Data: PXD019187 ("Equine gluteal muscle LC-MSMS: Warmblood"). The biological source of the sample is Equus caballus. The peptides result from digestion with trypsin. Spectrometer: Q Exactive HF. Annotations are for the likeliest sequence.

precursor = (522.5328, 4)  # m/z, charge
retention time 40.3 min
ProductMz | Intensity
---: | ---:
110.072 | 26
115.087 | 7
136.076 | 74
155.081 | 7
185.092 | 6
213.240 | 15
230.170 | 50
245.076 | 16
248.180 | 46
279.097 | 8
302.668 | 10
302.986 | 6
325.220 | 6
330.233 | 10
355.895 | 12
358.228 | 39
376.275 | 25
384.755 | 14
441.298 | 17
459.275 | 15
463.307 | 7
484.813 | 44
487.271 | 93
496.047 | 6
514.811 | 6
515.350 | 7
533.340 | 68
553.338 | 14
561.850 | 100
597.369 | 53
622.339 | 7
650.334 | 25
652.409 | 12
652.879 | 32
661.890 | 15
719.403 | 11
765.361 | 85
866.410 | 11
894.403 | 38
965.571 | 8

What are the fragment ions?
ion	m/z
y1	376.275
y4++	384.755
y5++	441.298
y6++	484.813
y7++	533.340
y7+++	355.895
y8++	561.850
y9++	597.369
y10++	661.890
y11++	719.403
b1	358.228
b2	487.271
b3	650.334
b4	765.361
b5	894.403
y2-NH3	515.350
y3-NH3	652.409
y8-NH3++	553.338
y10-H2O++	652.879
a1	330.233
a2	459.275
a3	622.339
a5	866.410
GP internal	155.081
PS internal	185.092
DE internal	245.076
YD internal	279.097
imm(H)	110.072
imm(Y)	136.076
intact tag	230.170

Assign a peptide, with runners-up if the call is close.
(+229.16)-QEYDEAGPSIVHRK(+229.16), 0.99

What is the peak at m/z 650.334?
The ion b3 gives the peak at m/z 650.334; it corresponds to the first 3 residues (QEY), charge 1+.